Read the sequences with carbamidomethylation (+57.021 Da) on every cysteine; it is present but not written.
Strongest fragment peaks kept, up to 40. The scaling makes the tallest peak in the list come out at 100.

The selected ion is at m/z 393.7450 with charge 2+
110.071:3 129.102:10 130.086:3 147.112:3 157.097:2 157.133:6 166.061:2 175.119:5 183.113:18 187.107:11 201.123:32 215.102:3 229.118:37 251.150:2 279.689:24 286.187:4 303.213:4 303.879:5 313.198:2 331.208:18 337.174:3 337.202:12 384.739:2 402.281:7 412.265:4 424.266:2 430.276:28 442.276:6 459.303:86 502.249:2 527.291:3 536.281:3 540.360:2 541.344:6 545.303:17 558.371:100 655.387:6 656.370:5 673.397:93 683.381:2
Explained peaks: 147.112 y1 +K, 303.213 y2 +R, 402.281 y3 +V, 459.303 y4 +G, 558.371 y5 +V, 279.689 y5^2, 673.397 y6 +D, 337.202 y6^2, 229.118 b2 +LD, 129.102 y1-18, 130.086 y1-17, 286.187 y2-17, 442.276 y4-17, 541.344 y5-17, 655.387 y6-18, 656.370 y6-17, 201.123 a2, 384.739 prec-18^2, 157.097 int VG, 187.107 int DV-28, 215.102 int DV, 313.198 int GVR, 412.265 int VGVR
Best candidate: LDVGVRK 0.99
PTMs: none; Molecular formula: C34H63N11O10; Monoisotopic mass: 785.4759 Da; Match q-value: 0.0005; Source protein: Ryanodine receptor 2 (RYR2, Q92736); Protein positions: 338-344; Organism: Homo sapiens; Order taken from the database: none

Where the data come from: Organism: Homo sapiens. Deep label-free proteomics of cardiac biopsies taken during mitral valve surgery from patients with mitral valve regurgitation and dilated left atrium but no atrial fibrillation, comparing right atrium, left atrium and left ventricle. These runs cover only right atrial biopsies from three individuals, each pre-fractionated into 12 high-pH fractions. Sample conditions: material: right atrium biopsy; clinical group: mitral valve regurgitation; fraction: 3. Protein digestion was performed with trypsin. Spectra from Q Exactive, fragmentation method HCD.